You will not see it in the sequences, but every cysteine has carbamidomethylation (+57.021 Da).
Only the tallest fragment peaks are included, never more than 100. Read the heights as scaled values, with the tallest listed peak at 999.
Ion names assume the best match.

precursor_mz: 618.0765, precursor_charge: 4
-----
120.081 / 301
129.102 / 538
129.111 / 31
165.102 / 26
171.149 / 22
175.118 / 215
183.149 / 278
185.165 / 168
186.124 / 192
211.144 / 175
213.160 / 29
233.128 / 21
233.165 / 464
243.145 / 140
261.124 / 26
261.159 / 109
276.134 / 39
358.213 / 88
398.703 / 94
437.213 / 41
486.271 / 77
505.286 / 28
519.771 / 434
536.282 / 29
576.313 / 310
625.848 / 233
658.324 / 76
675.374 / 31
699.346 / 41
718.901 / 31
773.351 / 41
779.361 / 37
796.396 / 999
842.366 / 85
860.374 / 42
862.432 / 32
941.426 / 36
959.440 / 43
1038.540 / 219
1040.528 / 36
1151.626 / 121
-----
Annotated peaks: {"175.118": "y1+", "437.213": "y3+", "536.282": "y4+", "699.346": "y5+", "796.396": "y6+", "398.703": "y6++", "1038.540": "y9+", "519.771": "y9++", "1151.626": "y10+", "576.313": "y10++", "625.848": "y11++", "675.374": "y12++", "718.901": "y13++", "862.432": "y16++", "261.159": "b2+", "358.213": "b3+", "779.361": "y6-NH3+", "243.145": "b2-H2O+", "233.165": "a2+", "183.149": "internal IP-CO", "185.165": "internal VI-CO", "186.124": "internal GK", "211.144": "internal IP", "213.160": "internal VI", "233.128": "internal PY-CO", "261.124": "internal PY", "276.134": "internal FQ", "486.271": "internal PIFQ", "120.081": "imm F"}
Leading candidate: FIPIFQGDDSVVIGGKPYVFDR
Confidence: 99%
Mass error: +1.2 ppm | Matched intensity: 83% | Bonds covered: 13 of 21 | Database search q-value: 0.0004 | Protein's organism: Homo sapiens | Measured neutral mass: 2468.277 Da

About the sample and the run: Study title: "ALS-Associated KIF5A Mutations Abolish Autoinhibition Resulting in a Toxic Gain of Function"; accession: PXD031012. Sample from Homo sapiens. Recorded for this sample: strain: SK-N-AS; material: cell lysate; genotype: V5-KIF5A wild type; treatment: anti-V5 immunoprecipitation; time: 24 h after transfection; extract: V5 immunoprecipitate eluate; method: nanoLC C18, positive mode, DDA, Q Exactive. Proteins were digested with trypsin.